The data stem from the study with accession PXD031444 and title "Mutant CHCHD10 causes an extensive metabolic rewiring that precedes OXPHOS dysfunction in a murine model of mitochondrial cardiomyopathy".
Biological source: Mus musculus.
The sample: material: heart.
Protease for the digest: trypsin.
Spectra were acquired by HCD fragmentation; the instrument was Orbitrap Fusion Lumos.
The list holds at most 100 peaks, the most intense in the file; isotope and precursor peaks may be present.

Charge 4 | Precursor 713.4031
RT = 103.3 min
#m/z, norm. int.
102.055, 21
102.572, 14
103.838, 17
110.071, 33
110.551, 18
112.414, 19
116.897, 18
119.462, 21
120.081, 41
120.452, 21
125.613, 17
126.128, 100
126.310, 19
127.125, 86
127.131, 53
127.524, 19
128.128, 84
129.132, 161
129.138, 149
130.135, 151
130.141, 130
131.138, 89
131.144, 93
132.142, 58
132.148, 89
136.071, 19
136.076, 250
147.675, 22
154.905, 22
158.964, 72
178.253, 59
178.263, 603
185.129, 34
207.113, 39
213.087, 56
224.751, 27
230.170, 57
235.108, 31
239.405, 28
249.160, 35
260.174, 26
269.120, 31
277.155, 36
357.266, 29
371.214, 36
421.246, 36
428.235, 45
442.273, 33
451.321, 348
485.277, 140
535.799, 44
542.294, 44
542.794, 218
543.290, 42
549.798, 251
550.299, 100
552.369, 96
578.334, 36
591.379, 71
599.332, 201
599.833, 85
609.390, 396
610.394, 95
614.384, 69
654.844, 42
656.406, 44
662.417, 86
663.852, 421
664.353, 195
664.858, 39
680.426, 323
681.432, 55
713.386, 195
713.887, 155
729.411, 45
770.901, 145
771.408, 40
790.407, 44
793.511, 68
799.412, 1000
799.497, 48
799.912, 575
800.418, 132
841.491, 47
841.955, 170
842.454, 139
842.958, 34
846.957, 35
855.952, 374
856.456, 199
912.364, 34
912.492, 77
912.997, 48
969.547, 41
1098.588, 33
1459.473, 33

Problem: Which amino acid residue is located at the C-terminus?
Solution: K, lysine.

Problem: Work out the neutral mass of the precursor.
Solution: Mass (neutral) 2849.583 Da, computed as (m/z − 1.00728) × 4.

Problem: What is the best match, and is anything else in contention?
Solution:
  (+304.21)-HTLGQQEVEVDGLIAYIAGTK(+304.21) 99%

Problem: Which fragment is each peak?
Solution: 102.055 (Imm-E) | 110.071 (Imm-H) | 126.128 (reporter) | 127.125 (reporter) | 127.131 (reporter) | 128.128 (reporter) | 129.132 (reporter) | 129.138 (reporter) | 130.135 (reporter) | 130.141 (reporter) | 131.138 (reporter) | 131.144 (reporter) | 132.142 (reporter) | 132.148 (reporter) | 136.076 (Imm-Y) | 185.129 (IA internal) | 207.113 (AY-CO internal) | 235.108 (AY internal) | 249.160 (YI-CO internal) | 277.155 (YI internal) | 421.246 (b5²⁺) | 442.273 (b1) | 451.321 (y1) | 485.277 (b6²⁺) | 549.798 (b7²⁺) | 550.299 (b7²⁺ M+1) | 552.369 (y2) | 591.379 (y3-H2O) | 599.332 (b8²⁺) | 599.833 (b8²⁺ M+1) | 609.390 (y3) | 610.394 (y3 M+1) | 654.844 (b9-H2O²⁺) | 656.406 (b3) | 662.417 (y4-H2O) | 663.852 (b9²⁺) | 664.353 (b9²⁺ M+1) | 664.858 (b9²⁺ M+2) | 680.426 (y4) | 681.432 (y4 M+1) | 770.901 (b11²⁺) | 771.408 (b11²⁺ M+1) | 790.407 (b12-H2O²⁺) | 793.511 (y5) | 799.412 (b12²⁺) | 799.912 (b12²⁺ M+1) | 800.418 (b12²⁺ M+2) | 841.491 (b5) | 855.952 (b13²⁺) | 856.456 (b13²⁺ M+1) | 912.492 (b14²⁺) | 912.997 (b14²⁺ M+1) | 969.547 (b6) | 1098.588 (b7)

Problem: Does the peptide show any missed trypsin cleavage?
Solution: Missed sites: 0.

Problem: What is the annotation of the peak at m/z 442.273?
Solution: The ion b1 accounts for m/z 442.273: the first residue (H), charge 1+.

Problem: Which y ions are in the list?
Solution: y1, y2, y3, y4 and y5.

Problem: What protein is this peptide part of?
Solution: N-acetylglucosamine-6-phosphate deacetylase (Amdhd2, Q8JZV7), residues 306 to 326.